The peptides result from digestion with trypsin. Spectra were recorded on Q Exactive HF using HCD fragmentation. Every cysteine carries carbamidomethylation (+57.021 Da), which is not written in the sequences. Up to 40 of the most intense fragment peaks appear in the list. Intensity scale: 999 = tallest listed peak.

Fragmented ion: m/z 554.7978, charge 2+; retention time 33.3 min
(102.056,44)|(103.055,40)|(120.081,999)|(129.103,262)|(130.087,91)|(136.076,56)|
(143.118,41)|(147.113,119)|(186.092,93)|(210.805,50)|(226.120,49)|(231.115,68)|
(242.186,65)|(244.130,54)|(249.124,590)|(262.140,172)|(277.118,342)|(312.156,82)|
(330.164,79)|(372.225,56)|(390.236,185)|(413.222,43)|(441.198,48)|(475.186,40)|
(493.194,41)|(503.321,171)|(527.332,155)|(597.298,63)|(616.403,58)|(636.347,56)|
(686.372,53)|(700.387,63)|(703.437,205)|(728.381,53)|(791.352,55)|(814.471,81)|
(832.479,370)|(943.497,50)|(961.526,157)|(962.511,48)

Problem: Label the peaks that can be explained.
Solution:
120.081	imm F
249.124	a2
832.479	y7
277.118	b2
129.103	y1-H2O
703.437	y6
390.236	y3
262.140	y2
503.321	y4
961.526	y8
147.113	y1
130.087	y1-NH3
312.156	internal ESI-H2O
814.471	y7-H2O
330.164	internal ESI
242.186	internal IK
616.403	y5
372.225	y3-H2O
244.130	y2-H2O
102.056	imm E
493.194	b4
475.186	b4-H2O

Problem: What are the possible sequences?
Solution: FEESIIKDK (firm, 99%)

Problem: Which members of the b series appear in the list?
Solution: b2 and b4.

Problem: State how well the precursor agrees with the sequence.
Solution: theoretical_mz=554.7979; error=-0.1 ppm.